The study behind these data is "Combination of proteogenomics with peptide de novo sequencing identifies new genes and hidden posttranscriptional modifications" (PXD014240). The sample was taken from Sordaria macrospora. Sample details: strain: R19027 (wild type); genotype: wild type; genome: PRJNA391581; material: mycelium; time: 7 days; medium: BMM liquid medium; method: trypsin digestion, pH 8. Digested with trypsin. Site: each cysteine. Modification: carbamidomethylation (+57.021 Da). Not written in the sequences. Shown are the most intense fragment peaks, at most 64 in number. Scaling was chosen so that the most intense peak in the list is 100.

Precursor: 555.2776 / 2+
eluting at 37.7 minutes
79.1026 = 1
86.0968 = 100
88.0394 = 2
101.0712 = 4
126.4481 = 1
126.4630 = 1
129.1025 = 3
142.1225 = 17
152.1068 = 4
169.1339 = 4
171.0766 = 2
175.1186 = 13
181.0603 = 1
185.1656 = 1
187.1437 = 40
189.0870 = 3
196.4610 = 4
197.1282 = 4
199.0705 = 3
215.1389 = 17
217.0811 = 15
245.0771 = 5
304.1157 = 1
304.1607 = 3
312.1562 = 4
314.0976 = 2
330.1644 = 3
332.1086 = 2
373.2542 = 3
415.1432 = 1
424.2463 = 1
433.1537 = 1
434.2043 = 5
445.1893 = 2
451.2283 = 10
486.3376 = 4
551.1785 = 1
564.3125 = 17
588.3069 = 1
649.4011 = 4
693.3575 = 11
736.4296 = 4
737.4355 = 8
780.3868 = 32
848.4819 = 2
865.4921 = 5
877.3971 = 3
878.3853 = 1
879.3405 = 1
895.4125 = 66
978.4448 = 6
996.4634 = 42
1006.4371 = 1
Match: ITDSEIFER (confidence 0.99)
Modifications: none
Formula: C48H76N12O18
Monoisotopic mass: 1108.5401 Da
Error: +0.5 ppm
Explained intensity: 83%
Bonds covered: 8 of 8
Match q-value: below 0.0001
Protein match: 5-oxoprolinase (SMACR_03136, A0A8S8ZXX1)
Residues: 1194-1202
Protein's organism: Sordaria macrospora
Measured neutral mass: 1108.541 Da
Ion assignments: 86.10 imm L/I, 88.04 imm D, 175.12 y1, 187.14 a2, 189.09 internal-TD-28, 197.13 b2-18, 199.07 internal-TD-18, 215.14 b2, 217.08 internal-TD, 304.12 internal-TDS, 304.16 y2, 312.16 b3-18, 314.10 internal-DSE-18, 330.16 b3, 332.11 internal-DSE, 433.15 internal-TDSE, 434.20 y3-17, 445.19 internal-DSEI, 451.23 y3, 564.31 y4, 693.36 y5, 780.39 y6, 877.40 y7-18, 878.39 y7-17, 895.41 y7, 978.44 y8-18, 996.46 y8